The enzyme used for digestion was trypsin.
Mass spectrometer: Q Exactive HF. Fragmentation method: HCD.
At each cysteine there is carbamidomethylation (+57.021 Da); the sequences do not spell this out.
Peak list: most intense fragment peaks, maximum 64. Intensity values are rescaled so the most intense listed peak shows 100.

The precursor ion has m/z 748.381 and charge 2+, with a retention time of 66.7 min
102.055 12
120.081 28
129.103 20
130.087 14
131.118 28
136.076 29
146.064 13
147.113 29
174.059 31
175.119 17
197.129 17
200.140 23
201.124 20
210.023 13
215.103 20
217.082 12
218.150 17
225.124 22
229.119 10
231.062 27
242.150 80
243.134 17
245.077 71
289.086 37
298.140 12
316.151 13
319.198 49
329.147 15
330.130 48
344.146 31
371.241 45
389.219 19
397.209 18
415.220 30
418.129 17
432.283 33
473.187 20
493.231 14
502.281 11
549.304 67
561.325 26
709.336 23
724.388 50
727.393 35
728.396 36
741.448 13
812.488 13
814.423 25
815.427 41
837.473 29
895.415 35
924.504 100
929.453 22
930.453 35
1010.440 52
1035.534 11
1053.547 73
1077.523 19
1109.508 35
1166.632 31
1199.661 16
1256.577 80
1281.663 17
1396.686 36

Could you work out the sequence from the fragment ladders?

Precursor m/z 748.381 at 2+ works out to 1494.747 Da neutral mass.

Here is the y series, read from the C-terminus and starting from water plus a proton (19.018):
y1 147.113: +128.095 = K
y2 218.150: +71.037 = A
y3 319.198: +101.048 = T
y4 432.283: +113.085 = L/I
y5 561.325: +129.042 = E
y6 724.388: +163.063 = Y
y7 837.473: +113.085 = L/I
y8 924.504: +87.031 = S
y9 1053.547: +129.043 = E
y10 1166.632: +113.085 = L/I
y11 1281.663: +115.031 = D
y12 1396.686: +115.023 = maybe D
Going from the last y ion to the whole peptide (MH+): 99.07 = V

The b ladder begins at 1.007 (a proton) and is read from the N-terminus:
b2 215.103: +214.096 = possibly D + V (order not shown)
b3 330.130: +115.027 = D

What the steps support is V(115.023 Da)DLESLYELTAK; they leave the rest open. Mass does not tell L from I, so L stands for either.

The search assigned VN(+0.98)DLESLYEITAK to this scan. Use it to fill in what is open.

115.023 Da is N(+0.98), whose residues add up to 115.027.
Calculated mass 1494.745 Da; observed 1494.747 Da.

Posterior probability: 99%
Peaks accounted for: 924.504 (y8), 1053.547 (y9), 724.388 (y6), 319.198 (y3), 330.130 (b3), 1396.686 (y12), 432.283 (y4), 344.146 (internal N(+0.98)DL), 1166.632 (y10), 415.220 (internal EITA), 147.113 (y1), 837.473 (y7), 136.076 (imm Y), 561.325 (y5), 200.140 (y2-H2O), 129.103 (y1-H2O), 215.103 (b2), 201.124 (y2-NH3), 473.187 (internal N(+0.98)DLE), 1281.663 (y11), 218.150 (y2), 130.087 (y1-NH3), 493.231 (internal ESLY), 102.055 (imm E), 1035.534 (y9-H2O)